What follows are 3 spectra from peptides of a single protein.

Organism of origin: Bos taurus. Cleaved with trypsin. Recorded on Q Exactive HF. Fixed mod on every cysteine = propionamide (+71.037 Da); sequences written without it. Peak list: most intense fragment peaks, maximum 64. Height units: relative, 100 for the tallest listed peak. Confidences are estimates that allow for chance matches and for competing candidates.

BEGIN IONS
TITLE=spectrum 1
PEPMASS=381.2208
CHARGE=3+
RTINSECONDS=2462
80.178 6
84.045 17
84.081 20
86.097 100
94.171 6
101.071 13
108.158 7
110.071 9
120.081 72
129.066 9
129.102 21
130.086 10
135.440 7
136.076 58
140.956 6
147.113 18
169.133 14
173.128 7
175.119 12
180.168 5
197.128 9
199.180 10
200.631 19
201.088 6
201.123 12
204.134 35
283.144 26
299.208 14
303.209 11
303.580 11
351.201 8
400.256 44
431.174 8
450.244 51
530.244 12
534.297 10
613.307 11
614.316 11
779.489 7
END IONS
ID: VTEAEIVPVGK
Conf.: very high
Peak labels:
mz,ion
84.045,immonium E-H2O
84.081,immonium K-NH3
86.097,immonium L/I
129.102,y_1-H2O
130.086,y_1-NH3
147.113,y_1
173.128,a_2
200.631,y_4^2
201.123,b_2
204.134,y_2
400.256,y_4
431.174,internal TEAE
530.244,b_5

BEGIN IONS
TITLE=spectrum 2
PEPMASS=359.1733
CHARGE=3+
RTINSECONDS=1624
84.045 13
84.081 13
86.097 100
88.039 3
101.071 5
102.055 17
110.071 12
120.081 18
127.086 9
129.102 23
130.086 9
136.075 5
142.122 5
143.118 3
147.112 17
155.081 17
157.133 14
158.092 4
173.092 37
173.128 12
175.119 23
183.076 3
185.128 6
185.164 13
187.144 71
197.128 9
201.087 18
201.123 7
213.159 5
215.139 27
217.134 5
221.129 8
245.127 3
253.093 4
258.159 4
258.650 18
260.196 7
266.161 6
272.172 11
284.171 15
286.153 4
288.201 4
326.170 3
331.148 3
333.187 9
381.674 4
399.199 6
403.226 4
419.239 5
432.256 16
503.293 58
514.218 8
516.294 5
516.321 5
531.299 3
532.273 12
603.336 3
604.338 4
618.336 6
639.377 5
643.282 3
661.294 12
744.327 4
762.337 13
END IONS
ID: AEITFDDHK
Conf.: very high
Peak labels:
mz,ion
84.045,immonium E-H2O
84.081,immonium K-NH3
86.097,immonium L/I
88.039,immonium D
102.055,immonium E
110.071,immonium H
120.081,immonium F
129.102,y_1-H2O
130.086,y_1-NH3
147.112,y_1
173.092,a_2
183.076,b_2-H2O
201.087,b_2
266.161,y_2-H2O
284.171,y_2
331.148,y_5^2
381.674,y_6^2
399.199,y_3
514.218,y_4
643.282,y_5-H2O
661.294,y_5
744.327,y_6-H2O
762.337,y_6

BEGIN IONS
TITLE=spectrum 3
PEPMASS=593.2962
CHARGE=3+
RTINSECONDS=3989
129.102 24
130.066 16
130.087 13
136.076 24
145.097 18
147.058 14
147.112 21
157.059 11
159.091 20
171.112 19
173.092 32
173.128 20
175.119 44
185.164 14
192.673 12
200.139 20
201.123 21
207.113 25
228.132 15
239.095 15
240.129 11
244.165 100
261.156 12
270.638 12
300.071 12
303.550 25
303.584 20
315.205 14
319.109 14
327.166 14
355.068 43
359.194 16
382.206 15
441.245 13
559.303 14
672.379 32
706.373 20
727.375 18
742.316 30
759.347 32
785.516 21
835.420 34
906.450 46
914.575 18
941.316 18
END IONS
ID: SGCIVNNLAEFTVDPK
Conf.: very high
Peak labels:
mz,ion
129.102,y_1-H2O
130.087,y_1-NH3
147.112,y_1
244.165,y_2
319.109,b_3
359.194,y_3
441.245,internal IVNN
559.303,y_5
706.373,y_6
742.316,b_7-NH3
759.347,b_7
835.420,y_7
906.450,y_8

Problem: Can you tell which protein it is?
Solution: Filamin B (FLNB, E1BKX7).